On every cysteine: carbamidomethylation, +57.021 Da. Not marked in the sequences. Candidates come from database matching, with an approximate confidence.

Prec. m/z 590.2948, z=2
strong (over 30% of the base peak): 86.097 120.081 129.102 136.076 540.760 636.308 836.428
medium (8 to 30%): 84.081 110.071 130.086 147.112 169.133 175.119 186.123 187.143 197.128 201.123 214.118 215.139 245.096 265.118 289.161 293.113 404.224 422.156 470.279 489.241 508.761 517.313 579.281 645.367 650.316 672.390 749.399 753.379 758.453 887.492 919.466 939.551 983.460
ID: VPM[Oxidation]SLFAENR, secure, 99%
Modified residues: oxidation on M3 | Molecular formula: C51H82N14O16S | Matched intensity: 44% | Bonds covered: 8 of 9
Fragment matches: 86.097 [L/I immonium], 120.081 [F immonium], 169.133 [a2], 175.119 [y1], 197.128 [b2], 289.161 [y2], 489.241 [y4], 508.761 [y9-CH4SO++], 540.760 [y9++], 636.308 [y5], 749.399 [y6], 836.428 [y7], 919.466 [y8-CH4SO], 983.460 [y8]
Likely also present: YEELQITAGR, charge 2, m/z 590.30; its peaks: 293.113 [b2], 404.224 [y4], 422.156 [b3], 645.367 [y6], 758.453 [y7], 887.492 [y8]

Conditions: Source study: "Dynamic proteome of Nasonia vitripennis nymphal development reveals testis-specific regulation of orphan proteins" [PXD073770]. Sample from Nasonia vitripennis. Digest: trypsin. Instrument = Q Exactive HF.